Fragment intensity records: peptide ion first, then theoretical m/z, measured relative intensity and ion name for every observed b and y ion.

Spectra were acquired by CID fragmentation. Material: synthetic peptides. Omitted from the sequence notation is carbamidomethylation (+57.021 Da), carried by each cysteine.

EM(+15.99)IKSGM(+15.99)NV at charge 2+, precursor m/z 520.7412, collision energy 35
232.129 (20) [y(2)]
436.186 (10) [y(4)]
462.202 (30) [b(8)++]
651.313 (100) [y(6)]
764.397 (20) [y(7)]

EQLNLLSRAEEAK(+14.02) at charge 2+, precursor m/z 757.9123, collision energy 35
232.166 (25) [y(2)]
258.108 (2) [b(2)]
361.208 (12) [y(3)]
371.193 (1) [b(3)]
459.256 (1) [y(8)++]
485.235 (1) [b(4)]
490.251 (3) [y(4)]
561.288 (5) [y(5)]
572.820 (8) [y(10)++]
577.812 (2) [b(10)++]
598.320 (2) [b(5)]
629.362 (14) [y(11)++]
642.333 (1) [b(11)++]
677.852 (2) [b(12)++]
693.391 (40) [y(12)++]
711.404 (3) [b(6)]
717.389 (5) [y(6)]
804.421 (12) [y(7)]
917.505 (11) [y(8)]
954.537 (5) [b(8)]
1025.574 (5) [b(9)]
1030.589 (7) [y(9)]
1144.632 (9) [y(10)]
1154.616 (31) [b(10)]
1257.716 (7) [y(11)]
1283.659 (100) [b(11)]
1354.696 (19) [b(12)]

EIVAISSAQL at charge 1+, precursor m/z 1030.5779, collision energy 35
342.202 (2) [b(3)]
413.239 (12) [b(4)]
418.230 (2) [y(4)]
505.262 (9) [y(5)]
526.324 (18) [b(5)]
613.356 (9) [b(6)]
618.346 (11) [y(6)]
689.383 (10) [y(7)]
700.388 (10) [b(7)]
771.425 (57) [b(8)]
788.451 (13) [y(8)]
899.483 (100) [b(9)]
901.535 (4) [y(9)]

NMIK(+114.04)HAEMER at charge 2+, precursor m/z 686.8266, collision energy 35
246.091 (10) [b(2)]
304.162 (6) [y(2)]
318.145 (11) [y(5)++]
359.175 (26) [b(3)]
369.689 (8) [b(5)++]
405.208 (3) [b(6)++]
435.202 (18) [y(3)]
469.729 (9) [b(7)++]
507.743 (27) [y(7)++]
535.250 (11) [b(8)++]
564.245 (86) [y(4)]
599.771 (9) [b(9)++]
601.313 (70) [b(4)]
629.805 (94) [y(9)++]
635.282 (61) [y(5)]
738.372 (21) [b(5)]
772.341 (100) [y(6)]
809.409 (12) [b(6)]
938.451 (14) [b(7)]
1014.479 (58) [y(7)]
1069.492 (4) [b(8)]
1127.563 (10) [y(8)]
1198.534 (12) [b(9)]

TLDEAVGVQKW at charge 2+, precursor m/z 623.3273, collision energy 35
205.097 (33) [y(1)]
215.139 (21) [b(2)]
330.166 (19) [b(3)]
333.192 (53) [y(2)]
458.748 (2) [y(8)++]
459.209 (12) [b(4)]
461.251 (66) [y(3)]
516.261 (16) [y(9)++]
521.282 (9) [b(10)++]
530.246 (33) [b(5)]
560.319 (20) [y(4)]
572.803 (3) [y(10)++]
617.341 (50) [y(5)]
629.314 (19) [b(6)]
686.336 (17) [b(7)]
716.409 (48) [y(6)]
785.404 (72) [b(8)]
787.446 (27) [y(7)]
913.463 (54) [b(9)]
916.489 (23) [y(8)]
1031.516 (96) [y(9)]
1041.557 (100) [b(10)]

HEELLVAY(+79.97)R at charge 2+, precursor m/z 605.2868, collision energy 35
175.119 (2) [y(1)]
267.109 (59) [b(2)]
361.198 (8) [b(6)++]
396.151 (20) [b(3)]
396.716 (2) [b(7)++]
407.715 (2) [y(6)++]
418.149 (18) [y(2)]
472.236 (5) [y(7)++]
489.186 (70) [y(3)]
509.235 (48) [b(4)]
518.231 (2) [b(8)++]
536.757 (2) [y(8)++]
588.254 (100) [y(4)]
622.320 (44) [b(5)]
701.338 (82) [y(5)]
721.388 (43) [b(6)]
792.425 (13) [b(7)]
814.422 (70) [y(6)]
943.465 (82) [y(7)]
1035.455 (9) [b(8)]
1072.507 (46) [y(8)]

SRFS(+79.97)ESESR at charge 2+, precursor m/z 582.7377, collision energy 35
175.119 (8) [y(1)]
244.140 (12) [b(2)]
262.151 (100) [y(2)]
304.138 (1) [y(5)++]
391.209 (17) [b(3)]
452.166 (2) [b(7)++]
461.171 (7) [y(7)++]
478.226 (39) [y(4)]
495.682 (12) [b(8)++]
539.222 (14) [y(8)++]
558.207 (16) [b(4)]
607.268 (30) [y(5)]
687.250 (11) [b(5)]
774.267 (8) [y(6)]
903.324 (34) [b(7)]
921.335 (10) [y(7)]
990.356 (4) [b(8)]